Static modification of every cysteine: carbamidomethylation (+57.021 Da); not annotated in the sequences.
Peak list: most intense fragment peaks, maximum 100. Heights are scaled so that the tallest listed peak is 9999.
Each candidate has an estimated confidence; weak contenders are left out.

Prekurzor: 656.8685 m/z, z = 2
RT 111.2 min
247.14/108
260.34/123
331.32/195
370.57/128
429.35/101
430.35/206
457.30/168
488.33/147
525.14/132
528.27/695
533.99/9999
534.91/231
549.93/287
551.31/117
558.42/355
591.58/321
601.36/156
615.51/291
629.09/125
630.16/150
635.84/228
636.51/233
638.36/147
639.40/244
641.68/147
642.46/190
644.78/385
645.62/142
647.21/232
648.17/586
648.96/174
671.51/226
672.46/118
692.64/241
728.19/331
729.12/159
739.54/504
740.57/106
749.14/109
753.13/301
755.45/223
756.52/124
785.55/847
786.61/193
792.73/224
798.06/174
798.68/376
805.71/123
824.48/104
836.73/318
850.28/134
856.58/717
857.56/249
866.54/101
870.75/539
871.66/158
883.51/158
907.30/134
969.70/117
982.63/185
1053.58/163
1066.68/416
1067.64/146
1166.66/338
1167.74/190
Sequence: MDPLANLQVAIK - 99%
Modified residues: none; Calculated mass: 1311.7221 Da; Backbone bonds with an ion: 8 of 11
Peak annotations: y4 (430.35); b5 (528.27); y10(2+) (533.99); y5 (558.42); y11(2+) (591.58); y6 (671.51); y6 isotope (672.46); b7 (755.45); b7 isotope (756.52); y7 (785.55); y7 isotope (786.61); y8 (856.58); y8 isotope (857.56); y10 (1066.68); y10 isotope (1067.64); b11 (1166.66); b11 isotope (1167.74)

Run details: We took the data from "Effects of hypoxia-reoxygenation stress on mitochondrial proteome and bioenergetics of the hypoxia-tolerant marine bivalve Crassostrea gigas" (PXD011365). Species sampled: Magallana gigas. Recorded for this sample: material: gill mitochondria; extract: phosphoprotein-enriched mitochondrial proteins. The protein sample was treated with trypsin for digestion. Fragmentation: CID. Expect fragment mass errors of up to 0.5 m/z.